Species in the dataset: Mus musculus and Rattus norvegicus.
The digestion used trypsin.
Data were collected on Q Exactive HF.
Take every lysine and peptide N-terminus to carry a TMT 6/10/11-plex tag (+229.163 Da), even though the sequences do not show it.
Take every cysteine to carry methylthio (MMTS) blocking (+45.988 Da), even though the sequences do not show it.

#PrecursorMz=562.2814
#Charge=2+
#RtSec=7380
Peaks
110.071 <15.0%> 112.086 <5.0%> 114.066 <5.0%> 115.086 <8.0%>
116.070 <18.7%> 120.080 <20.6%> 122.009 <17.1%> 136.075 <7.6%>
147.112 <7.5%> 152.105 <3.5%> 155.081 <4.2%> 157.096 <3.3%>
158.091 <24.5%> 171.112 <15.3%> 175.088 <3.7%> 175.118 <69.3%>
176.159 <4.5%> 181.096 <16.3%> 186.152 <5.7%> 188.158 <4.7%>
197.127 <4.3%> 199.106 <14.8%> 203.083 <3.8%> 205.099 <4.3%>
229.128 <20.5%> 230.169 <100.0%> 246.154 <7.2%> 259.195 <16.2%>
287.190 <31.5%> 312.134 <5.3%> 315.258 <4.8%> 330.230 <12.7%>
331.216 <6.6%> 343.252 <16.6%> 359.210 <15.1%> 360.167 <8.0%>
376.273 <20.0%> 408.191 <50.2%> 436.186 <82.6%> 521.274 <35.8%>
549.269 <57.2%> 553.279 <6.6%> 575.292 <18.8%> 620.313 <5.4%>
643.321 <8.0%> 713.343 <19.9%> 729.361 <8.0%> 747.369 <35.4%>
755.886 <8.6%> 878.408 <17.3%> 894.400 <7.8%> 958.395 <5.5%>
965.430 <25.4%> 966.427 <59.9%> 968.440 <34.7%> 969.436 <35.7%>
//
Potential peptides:
- GCIPTMAR (very strong, 99%)
Modified residues: only the fixed ones
Formula: C43[13C]4H83N12[15N]O12S3
Theoretical neutral mass: 1122.5551 Da
Share of listed intensity explained: 60%
Cleavages seen: 6 of 7
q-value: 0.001
Annotated peaks: 175.118 = y1, 246.154 = y2, 575.292 = y5, 287.190 = b1, 436.186 = b2, 549.269 = b3, 747.369 = b5, 878.408 = b6, 158.091 = y1-NH3, 229.128 = y2-NH3, 360.167 = y3-NH3, 729.361 = b5-H2O, 259.195 = a1, 408.191 = a2, 521.274 = a3, 553.279 = parent-H2O++, 171.112 = PT-CO internal, 175.088 = MA-CO internal, 181.096 = PT-H2O internal, 199.106 = PT internal, 203.083 = MA internal, 112.086 = imm(R-NH3), 230.169 = whole tag